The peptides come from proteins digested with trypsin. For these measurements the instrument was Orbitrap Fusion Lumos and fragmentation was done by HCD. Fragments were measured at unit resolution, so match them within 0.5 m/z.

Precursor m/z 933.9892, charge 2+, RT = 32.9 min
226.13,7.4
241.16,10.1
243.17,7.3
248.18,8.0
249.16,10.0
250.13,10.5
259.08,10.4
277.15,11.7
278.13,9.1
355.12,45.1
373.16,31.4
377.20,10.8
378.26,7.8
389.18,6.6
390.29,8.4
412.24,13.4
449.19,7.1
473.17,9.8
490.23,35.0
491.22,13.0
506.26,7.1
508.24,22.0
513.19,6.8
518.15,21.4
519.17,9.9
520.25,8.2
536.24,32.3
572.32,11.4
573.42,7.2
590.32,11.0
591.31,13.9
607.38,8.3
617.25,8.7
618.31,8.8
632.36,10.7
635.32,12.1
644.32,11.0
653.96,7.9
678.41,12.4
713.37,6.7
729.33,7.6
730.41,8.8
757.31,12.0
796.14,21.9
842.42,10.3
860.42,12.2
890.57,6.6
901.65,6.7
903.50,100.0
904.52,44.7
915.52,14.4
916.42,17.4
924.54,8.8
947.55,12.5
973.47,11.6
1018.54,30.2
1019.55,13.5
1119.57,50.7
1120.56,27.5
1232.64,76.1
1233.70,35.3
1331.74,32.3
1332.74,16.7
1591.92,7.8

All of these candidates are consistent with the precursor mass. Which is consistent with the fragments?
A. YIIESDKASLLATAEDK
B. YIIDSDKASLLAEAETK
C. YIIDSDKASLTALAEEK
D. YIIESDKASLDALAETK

Option D. The counts of b and y ions that match are 11 for A, 5 for B, 4 for C and 14 for D.

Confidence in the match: secure
Fragment annotation: 248.18 [y2]; 249.16 [a2]; 259.08 [b2-H2O]; 277.15 [b2]; 377.20 [y3]; 390.29 [b3]; 618.31 [b11(2+)]; 632.36 [y6]; 653.96 [b12(2+)]; 729.33 [y7-H2O]; 730.41 [y7-NH3 or y14-H2O(2+)]; 796.14 [y15(2+)]; 842.42 [y8-H2O]; 860.42 [y8]; 903.50 [b8-NH3]; 904.52 [b8-NH3+i]; 947.55 [y9]; 1018.54 [y10]; 1019.55 [y10+i]; 1591.92 [a15]